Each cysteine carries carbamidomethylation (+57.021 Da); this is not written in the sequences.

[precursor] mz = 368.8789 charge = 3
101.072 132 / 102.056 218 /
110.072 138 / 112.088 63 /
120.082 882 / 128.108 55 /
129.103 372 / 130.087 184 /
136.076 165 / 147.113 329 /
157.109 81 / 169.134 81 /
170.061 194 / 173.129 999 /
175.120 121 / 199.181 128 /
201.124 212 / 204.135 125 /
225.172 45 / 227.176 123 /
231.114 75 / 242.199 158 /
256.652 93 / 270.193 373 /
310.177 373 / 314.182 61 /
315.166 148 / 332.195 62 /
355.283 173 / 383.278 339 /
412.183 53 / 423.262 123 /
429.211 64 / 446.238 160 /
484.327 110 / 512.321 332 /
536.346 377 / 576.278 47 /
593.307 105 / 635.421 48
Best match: RLLEFNQGK (prob. 99%)
Mods: none; Chemical formula: C49H81N15O14; Calculated mass: 1103.6087 Da; Precursor mass error: +5.5 ppm; Intensity explained: 59%; Bond coverage: 7 of 8; Protein: Glycine--tRNA ligase (GARS1, P41250); Neutral mass: 1103.615 Da
Peak assignments:
101.072 132 [immonium Q] / 102.056 218 [immonium E] /
110.072 138 [?] / 112.088 63 [immonium R-NH3] /
120.082 882 [immonium F] / 128.108 55 [?] /
129.103 372 [y1-H2O] / 130.087 184 [y1-NH3] /
136.076 165 [?] / 147.113 329 [y1] /
157.109 81 [?] / 169.134 81 [?] /
170.061 194 [?] / 173.129 999 [?] /
175.120 121 [?] / 199.181 128 [int(LL-CO)] /
201.124 212 [?] / 204.135 125 [y2] /
225.172 45 [?] / 227.176 123 [int(LL)] /
231.114 75 [?] / 242.199 158 [a2] /
256.652 93 [?] / 270.193 373 [b2] /
310.177 373 [?] / 314.182 61 [y3-H2O] /
315.166 148 [y3-NH3] / 332.195 62 [y3] /
355.283 173 [a3] / 383.278 339 [b3] /
412.183 53 [?] / 423.262 123 [?] /
429.211 64 [y4-NH3] / 446.238 160 [y4] /
484.327 110 [a4] / 512.321 332 [b4] /
536.346 377 [?] / 576.278 47 [y5-NH3] /
593.307 105 [y5] / 635.421 48 [?]

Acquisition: The sample under study is from Homo sapiens. Sample details: material: cell line; clinical group: cervical cancer; strain: ME180C13. Digestion: trypsin. The fragmentation method was HCD.